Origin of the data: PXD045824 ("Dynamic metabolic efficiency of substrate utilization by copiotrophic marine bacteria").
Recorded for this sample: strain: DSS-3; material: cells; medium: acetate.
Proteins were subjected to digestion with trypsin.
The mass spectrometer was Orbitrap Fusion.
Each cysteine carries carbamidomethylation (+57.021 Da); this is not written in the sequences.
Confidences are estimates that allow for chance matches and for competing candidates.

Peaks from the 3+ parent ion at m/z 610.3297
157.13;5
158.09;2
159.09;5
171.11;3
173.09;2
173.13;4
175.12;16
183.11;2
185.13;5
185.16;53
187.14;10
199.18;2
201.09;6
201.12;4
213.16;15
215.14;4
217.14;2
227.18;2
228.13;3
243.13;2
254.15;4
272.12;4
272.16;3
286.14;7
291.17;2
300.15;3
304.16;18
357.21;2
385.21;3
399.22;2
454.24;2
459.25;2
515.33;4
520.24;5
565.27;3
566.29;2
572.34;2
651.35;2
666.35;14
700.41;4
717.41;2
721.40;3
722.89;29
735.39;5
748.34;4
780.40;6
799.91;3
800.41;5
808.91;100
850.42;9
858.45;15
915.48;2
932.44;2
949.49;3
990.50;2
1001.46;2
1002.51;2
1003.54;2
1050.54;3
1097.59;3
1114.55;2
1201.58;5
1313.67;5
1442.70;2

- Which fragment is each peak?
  {"y(1)-NH3": 158.09, "internal LS-CO": 173.13, "y(1)": 175.12, "internal LS-H2O": 183.11, "a(2)": 185.16, "internal LL-CO": 199.18, "internal LS": 201.12, "b(2)": 213.16, "internal LL": 227.18, "internal LN": 228.13, "internal VGD": 272.12, "internal GDL": 286.14, "y(2)": 304.16, "a(4)": 357.21, "b(4)": 385.21, "internal GDLL": 399.22, "y(4)": 520.24, "y(9)²⁺": 566.29, "y(11)²⁺": 666.35, "y(12)²⁺": 722.89, "y(6)": 748.34, "y(13)²⁺": 780.40, "y(14)-H2O²⁺": 799.91, "y(14)-H2O²⁺ 13C": 800.41, "y(14)²⁺": 808.91, "y(15)²⁺": 858.45, "y(8)-NH3": 1001.46, "y(9)-NH3": 1114.55, "y(10)-NH3": 1201.58, "y(11)-H2O": 1313.67}

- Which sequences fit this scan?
  LVGDLLSLNRVESEER (99%)

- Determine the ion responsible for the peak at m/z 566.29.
  You are looking at y(9)²⁺ at m/z 566.29, which corresponds to the last 9 residues (LNRVESEER), charge 2+.

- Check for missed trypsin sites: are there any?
  1 missed, following R10.

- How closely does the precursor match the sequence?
  A theoretical m/z of 610.3303 puts the error at -1.0 ppm.